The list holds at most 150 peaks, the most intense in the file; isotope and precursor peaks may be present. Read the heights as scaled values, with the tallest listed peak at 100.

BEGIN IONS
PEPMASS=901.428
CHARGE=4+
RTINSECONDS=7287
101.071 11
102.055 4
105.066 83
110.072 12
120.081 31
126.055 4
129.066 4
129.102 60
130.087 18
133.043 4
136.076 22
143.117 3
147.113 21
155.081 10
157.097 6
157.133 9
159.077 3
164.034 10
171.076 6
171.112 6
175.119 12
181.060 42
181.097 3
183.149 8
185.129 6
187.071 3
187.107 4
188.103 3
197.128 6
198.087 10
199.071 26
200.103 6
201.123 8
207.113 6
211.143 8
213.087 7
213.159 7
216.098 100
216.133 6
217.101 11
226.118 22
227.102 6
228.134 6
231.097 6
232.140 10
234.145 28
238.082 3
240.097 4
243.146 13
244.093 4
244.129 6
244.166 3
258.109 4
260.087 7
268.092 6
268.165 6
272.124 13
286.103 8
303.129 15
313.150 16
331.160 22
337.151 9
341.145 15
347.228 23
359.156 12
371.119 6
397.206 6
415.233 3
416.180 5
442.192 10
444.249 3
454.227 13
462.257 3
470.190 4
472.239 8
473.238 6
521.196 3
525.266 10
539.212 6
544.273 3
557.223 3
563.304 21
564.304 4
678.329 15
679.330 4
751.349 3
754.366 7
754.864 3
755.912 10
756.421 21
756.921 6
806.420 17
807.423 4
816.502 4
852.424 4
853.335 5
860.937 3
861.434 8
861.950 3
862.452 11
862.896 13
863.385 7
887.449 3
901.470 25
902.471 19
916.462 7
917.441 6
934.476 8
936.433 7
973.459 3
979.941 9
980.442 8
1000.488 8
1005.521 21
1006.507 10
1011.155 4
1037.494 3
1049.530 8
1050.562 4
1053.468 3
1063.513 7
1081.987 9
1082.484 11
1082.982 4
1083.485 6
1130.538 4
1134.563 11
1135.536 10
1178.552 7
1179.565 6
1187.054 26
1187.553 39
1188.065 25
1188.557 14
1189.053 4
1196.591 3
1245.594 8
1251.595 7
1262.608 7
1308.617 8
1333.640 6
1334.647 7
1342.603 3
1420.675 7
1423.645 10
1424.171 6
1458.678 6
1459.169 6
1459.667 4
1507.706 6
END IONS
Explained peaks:
- 147.113: y1
- 234.145: y2
- 347.228: y3
- 462.257: y4
- 563.304: y5
- 678.329: y6
- 806.420: y7
- 934.476: y8
- 1005.521: y9
- 1134.563: y10
- 1262.608: y11
- 1333.640: y12
- 1420.675: y13
- 1507.706: y14
- 754.366: y14++
- 862.896: y16++
- 936.433: y17++
- 979.941: y18++
- 1053.468: y19++
- 1081.987: y20++
- 1187.054: y22++
- 1458.678: y27++
- 216.098: b2
- 303.129: b3
- 1135.536: b22++
- 129.102: y1-H2O
- 130.087: y1-NH3
- 216.133: y2-H2O
- 444.249: y4-H2O
- 331.160: y6-NH3++
- 916.462: y8-H2O
- 1245.594: y11-NH3
- 1178.552: y22-NH3++
- 198.087: b2-H2O
- 199.071: b2-NH3
- 286.103: b3-NH3
- 557.223: b6-NH3
- 188.103: a2
- 143.117: int. LG-CO
- 157.097: int. GV
- 157.133: int. LA-CO
- 159.077: int. SA
- 171.112: int. LG
- 183.149: int. PL-CO
- 185.129: int. LA
- 200.103: int. AQ
- 201.123: int. LS
- 211.143: int. PL
- 213.087: int. TE-H2O
- 213.159: int. VL
- 231.097: int. TE
- 240.097: int. QE-H2O
- 243.146: int. NK
- 244.093: int. EN
- 244.129: int. KD
- 258.109: int. QE
- 260.087: int. SN[Deamidated]G
- 268.165: int. PLG
- 272.124: int. N[Deamidated]GV
- 359.156: int. SN[Deamidated]GV
- 415.233: int. PLGF
- 416.180: int. ATEN
- 473.238: int. TENK
- 101.071: Q immonium
- 102.055: E immonium
- 120.081: F immonium
- 133.043: C(cam) immonium
- 217.101: b2 13C
- 564.304: y5 13C
- 679.330: y6 13C
- 754.864: y14++ 13C
- 807.423: y7 13C
- 980.442: y18++ 13C
- 1082.484: y20++ 13C
- 1082.982: y20++ 13C2
- 1083.485: y20++ 13C3
- 1187.553: y22++ 13C
- 1188.065: y22++ 13C2
- 1188.557: y22++ 13C3
- 1334.647: y12 13C
- 1459.169: y27++ 13C
- 1459.667: y27++ 13C2
Best hit: SQSN[Deamidated]GVLATENKPLGFSFGC[Carbamidomethyl]SSAQEAQKDTDLSK (prob. 0.60) / SQSNGVLATEN[Deamidated]KPLGFSFGC[Carbamidomethyl]SSAQEAQKDTDLSK (prob. 0.35)
The fragments leave the site open.
Protein: Lysine-specific demethylase 3B (KDM3B, Q7LBC6) | Location: 490-523 | Neutral mass: 3601.683 Da

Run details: The analysed material came from Homo sapiens. Conditions of this sample: strain: ZR-75-1; material: cultured breast cancer cells; health: breast carcinoma cell line; method: label-free LC-MS/MS, Q Exactive. Digestion was done with trypsin. Fragmentation used: HCD.